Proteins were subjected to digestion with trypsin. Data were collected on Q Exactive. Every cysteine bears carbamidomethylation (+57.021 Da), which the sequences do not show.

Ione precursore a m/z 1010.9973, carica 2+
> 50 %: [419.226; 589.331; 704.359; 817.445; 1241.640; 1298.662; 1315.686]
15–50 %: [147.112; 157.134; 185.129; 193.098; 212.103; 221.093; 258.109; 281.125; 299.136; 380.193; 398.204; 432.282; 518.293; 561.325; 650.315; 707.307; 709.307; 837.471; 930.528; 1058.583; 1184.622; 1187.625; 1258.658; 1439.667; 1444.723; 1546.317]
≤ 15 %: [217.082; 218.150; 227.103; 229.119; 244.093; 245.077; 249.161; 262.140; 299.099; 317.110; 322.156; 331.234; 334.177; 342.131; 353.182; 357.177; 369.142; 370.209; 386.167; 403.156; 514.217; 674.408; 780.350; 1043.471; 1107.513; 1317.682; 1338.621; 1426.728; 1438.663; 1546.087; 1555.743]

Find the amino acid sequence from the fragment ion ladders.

Precursor neutral mass is 2019.980 Da (m/z 1010.9973, charge state 2+).

Starting from water plus a proton (19.018), the y series reads from the C-terminus:
y1 147.112: +128.094 = K
y2 218.150: +71.038 = A
y4 419.226: +201.076 = possibly N + S
y5 518.293: +99.067 = V
y6 589.331: +71.038 = A
y7 704.359: +115.028 = D
y8 817.445: +113.086 = L/I
y9 930.528: +113.083 = L/I
y10 1058.583: +128.055 = Q
y11 1187.625: +129.042 = E
y12 1258.658: +71.033 = A
y13 1315.686: +57.028 = G
y14 1444.723: +129.037 = E
How far from the last y ion to MH+? 576.26 = a gap (residues unknown)

With a proton (1.007) as the starting point, the b ladder from the N-terminus reads:
b2 221.093: +220.086 = possibly G + Y
b3 334.177: +113.084 = L/I

Given the precursor mass, the b ion at 334.177 and the y ion at 1444.723 break bonds that are 243.09 apart: possibly D + Q, or E + N, or G + W

Sequence with mass gaps: [220.086]L[243.09]EGAEQLLDAV[201.076]AK. Each L may be isoleucine.

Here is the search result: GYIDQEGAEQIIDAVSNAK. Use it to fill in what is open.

The gap of 220.086 is GY, calculated 220.085.
The gap of 243.09 is DQ, calculated 243.086.
The gap of 201.076 is SN, calculated 201.075.
Its calculated mass is 2019.975 Da, and the precursor gives 2019.980.

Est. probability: 0.99
What each peak is:
ion	m/z
y1	147.112
y2	218.150
y4	419.226
y5	518.293
y6	589.331
y7	704.359
y8	817.445
y9	930.528
y10	1058.583
y11	1187.625
y12	1258.658
y13	1315.686
y14	1444.723
b2	221.093
b3	334.177
y12-NH3	1241.640
y13-NH3	1298.662
y14-H2O	1426.728
a2	193.098
int. ID	229.119
int. DQ	244.093
int. QE	258.109
int. IDQ	357.177
int. QEGA	386.167